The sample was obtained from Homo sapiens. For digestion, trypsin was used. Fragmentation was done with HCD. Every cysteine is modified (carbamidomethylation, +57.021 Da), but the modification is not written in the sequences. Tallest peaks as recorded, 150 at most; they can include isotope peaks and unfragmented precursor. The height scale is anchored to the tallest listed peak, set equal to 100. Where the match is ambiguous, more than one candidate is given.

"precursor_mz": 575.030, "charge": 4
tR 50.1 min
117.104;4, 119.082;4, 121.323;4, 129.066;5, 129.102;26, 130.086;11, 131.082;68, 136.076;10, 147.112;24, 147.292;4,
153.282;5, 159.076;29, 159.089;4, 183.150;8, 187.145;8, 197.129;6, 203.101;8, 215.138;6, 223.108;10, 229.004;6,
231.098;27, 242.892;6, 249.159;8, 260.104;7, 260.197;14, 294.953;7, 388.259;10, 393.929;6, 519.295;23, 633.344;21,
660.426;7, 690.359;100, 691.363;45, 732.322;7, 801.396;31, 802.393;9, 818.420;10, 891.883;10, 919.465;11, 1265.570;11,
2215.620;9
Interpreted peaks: 690.359 y6, 131.082 a2, 691.363 y6 iso1, 801.396 y7-NH3, 159.076 b2, 231.098 int(TE), 129.102 y1-H2O, 147.112 y1, 519.295 y4, 633.344 y5, 260.197 y2, 919.465 y8, 130.086 y1-NH3, 388.259 y3, 818.420 y7, 802.393 y7-NH3 iso1, 203.101 int(TE-CO), 187.145 int(TI-CO), 260.104 int(MQ), 197.129 int(TI-H2O), 215.138 int(TI)
Possible peptides:
1. SATEEDTIRMMITQGNMQLK (prob. 99%)
Modified residues: none; Theoretical neutral mass: 2296.0861 Da; Share of listed intensity explained: 78%; Source protein: LYR motif-containing protein 2 (LYRM2, Q9NU23); Residues: 58-77; Order not fixed by the main ion series: S1-A2, T3-I12